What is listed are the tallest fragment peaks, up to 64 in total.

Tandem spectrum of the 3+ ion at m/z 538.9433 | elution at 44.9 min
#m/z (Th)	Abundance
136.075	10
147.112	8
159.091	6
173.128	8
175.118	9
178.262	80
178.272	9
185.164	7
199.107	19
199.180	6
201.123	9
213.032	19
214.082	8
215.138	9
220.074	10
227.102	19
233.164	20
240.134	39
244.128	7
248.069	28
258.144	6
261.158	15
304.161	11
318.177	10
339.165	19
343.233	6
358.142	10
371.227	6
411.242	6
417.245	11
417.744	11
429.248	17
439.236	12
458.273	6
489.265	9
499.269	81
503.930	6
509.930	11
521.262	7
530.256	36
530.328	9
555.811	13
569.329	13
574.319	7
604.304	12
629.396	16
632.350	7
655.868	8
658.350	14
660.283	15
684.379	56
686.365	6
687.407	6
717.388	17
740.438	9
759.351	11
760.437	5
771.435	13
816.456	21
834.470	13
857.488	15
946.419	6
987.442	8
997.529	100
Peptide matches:
  SC(cam)GSLLPELKPEER: 0.99
Precursor mass error: -0.1 ppm | Share of listed intensity explained: 43% | Cleavages seen: 10 of 13 | Protein match: Leucine-rich PPR motif-containing protein, mitochondrial (LRPPRC, A0A096N260) | Residues: 193-206 | Measured neutral mass: 1613.808 Da
Peak identities: 997.529 -> y8; 499.269 -> y8^2; 684.379 -> y12^2; 240.134 -> internal-GSL-H2O; 530.256 -> y4; 248.069 -> b2; 658.350 -> y5; 555.811 -> y9^2; 771.435 -> y6; 509.930 -> y13^3; 304.161 -> y2; 220.074 -> a2; 175.118 -> y1; 655.868 -> y11^2; 258.144 -> internal-GSL; 371.227 -> internal-ELK

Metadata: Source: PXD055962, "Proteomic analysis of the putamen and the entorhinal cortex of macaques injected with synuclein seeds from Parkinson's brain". Conditions of this sample: organism: Papio (baboon). Protease: trypsin. Fragmentation by HCD; spectra measured on Orbitrap Fusion Lumos.